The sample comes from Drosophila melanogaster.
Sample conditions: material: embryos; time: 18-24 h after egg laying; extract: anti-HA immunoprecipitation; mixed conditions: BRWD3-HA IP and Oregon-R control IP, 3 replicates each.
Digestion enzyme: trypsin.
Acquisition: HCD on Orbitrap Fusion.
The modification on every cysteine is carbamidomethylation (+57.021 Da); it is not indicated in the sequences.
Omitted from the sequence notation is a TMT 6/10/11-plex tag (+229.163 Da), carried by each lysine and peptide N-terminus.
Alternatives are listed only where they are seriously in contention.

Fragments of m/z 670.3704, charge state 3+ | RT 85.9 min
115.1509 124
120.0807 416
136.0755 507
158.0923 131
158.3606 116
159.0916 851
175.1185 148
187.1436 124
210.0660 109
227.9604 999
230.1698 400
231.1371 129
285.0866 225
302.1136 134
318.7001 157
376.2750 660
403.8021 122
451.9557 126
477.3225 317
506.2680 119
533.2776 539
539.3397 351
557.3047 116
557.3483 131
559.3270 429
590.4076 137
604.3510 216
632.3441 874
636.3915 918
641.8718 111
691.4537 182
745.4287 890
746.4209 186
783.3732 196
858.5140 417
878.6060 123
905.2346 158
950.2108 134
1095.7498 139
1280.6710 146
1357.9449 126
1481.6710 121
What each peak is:
376.28: y1
539.34: y2
636.39: y3
318.70: y3(2+)
533.28: b3
632.34: b4
745.43: b5
858.51: b6
604.35: a4
302.11: internal WD
136.08: immonium Y
159.09: immonium W
230.17: tag ion
ID: DSTVIIWDVDPYK (0.99)
Molecular formula: C88[13C]8H147N17[15N]2O27
Theoretical neutral mass: 2008.0923 Da
Precursor error: -1.5 ppm
Bonds covered: 7 of 12
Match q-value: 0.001
Taxon: Drosophila melanogaster
Order not fixed by the main ion series: D1-T3, W7-D10